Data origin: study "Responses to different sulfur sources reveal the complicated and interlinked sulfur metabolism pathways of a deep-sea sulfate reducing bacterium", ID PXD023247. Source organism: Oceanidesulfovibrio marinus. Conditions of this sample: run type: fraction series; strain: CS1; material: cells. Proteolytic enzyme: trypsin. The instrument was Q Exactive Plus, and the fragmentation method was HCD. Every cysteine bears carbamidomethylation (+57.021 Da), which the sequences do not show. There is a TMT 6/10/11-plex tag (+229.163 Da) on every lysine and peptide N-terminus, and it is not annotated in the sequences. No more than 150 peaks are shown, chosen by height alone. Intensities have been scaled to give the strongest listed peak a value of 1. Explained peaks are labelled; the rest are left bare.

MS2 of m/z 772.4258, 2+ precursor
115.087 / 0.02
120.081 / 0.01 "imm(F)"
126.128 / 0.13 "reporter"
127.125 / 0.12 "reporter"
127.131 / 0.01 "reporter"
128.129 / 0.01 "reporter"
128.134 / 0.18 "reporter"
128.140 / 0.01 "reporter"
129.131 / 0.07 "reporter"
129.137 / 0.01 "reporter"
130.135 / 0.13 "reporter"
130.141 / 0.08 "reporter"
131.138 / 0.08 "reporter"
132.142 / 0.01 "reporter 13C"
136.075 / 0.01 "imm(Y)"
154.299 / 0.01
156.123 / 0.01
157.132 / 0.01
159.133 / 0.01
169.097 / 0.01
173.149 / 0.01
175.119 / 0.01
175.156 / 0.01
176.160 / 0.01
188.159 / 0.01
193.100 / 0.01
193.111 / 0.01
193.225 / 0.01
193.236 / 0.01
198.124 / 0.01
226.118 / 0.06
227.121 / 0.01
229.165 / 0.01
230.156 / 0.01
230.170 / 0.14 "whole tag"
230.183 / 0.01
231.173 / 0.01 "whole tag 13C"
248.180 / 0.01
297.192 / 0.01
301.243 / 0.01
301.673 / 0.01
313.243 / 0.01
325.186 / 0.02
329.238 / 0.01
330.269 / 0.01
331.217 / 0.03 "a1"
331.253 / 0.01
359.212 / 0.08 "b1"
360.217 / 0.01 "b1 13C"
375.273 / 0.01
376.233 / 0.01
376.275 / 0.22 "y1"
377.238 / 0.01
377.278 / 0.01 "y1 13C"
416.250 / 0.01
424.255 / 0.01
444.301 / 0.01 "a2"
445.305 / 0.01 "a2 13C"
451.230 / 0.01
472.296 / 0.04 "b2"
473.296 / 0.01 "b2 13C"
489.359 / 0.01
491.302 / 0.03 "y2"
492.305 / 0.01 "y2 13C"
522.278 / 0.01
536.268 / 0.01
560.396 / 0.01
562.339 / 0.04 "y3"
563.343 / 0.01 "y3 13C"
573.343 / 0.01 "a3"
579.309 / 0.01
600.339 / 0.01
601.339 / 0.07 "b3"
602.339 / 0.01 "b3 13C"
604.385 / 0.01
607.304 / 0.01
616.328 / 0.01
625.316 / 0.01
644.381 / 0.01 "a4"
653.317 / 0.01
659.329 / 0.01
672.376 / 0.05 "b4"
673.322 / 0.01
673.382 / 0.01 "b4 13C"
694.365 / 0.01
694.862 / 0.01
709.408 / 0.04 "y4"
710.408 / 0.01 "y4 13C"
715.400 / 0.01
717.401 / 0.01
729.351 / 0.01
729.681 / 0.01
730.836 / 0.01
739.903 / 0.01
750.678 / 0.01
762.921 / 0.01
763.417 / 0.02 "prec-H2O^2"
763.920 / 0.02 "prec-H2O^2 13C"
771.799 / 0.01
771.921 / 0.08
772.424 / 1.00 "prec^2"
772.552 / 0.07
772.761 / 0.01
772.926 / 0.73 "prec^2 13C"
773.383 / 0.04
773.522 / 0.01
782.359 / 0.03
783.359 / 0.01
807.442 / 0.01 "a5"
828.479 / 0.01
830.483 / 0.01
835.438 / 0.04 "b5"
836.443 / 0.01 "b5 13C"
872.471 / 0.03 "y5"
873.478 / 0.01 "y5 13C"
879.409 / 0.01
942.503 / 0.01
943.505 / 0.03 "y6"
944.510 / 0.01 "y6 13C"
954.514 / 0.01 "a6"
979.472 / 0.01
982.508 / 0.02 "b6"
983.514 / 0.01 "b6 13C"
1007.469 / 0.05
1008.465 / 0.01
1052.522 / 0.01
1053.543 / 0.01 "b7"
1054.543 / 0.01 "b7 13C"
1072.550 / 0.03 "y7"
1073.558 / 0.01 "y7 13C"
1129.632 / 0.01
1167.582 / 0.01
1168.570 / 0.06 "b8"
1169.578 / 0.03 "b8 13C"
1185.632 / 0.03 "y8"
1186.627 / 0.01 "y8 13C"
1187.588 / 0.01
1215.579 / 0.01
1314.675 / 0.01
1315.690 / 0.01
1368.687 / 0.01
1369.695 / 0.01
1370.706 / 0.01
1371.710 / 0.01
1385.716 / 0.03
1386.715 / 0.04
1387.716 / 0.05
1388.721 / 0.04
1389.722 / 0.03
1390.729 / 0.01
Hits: {"ELEAYFADK": "confident, 99%"}
Modified residues: only the fixed ones; Molecular formula: C66[13C]8H112N12[15N]2O21; Calculated mass: 1542.8336 Da; Error: +2.3 ppm; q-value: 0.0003; Source protein: Adhesin (DQK91_06585, A0A6P1ZI98); Residues: 11-19; Measured neutral mass: 1542.837 Da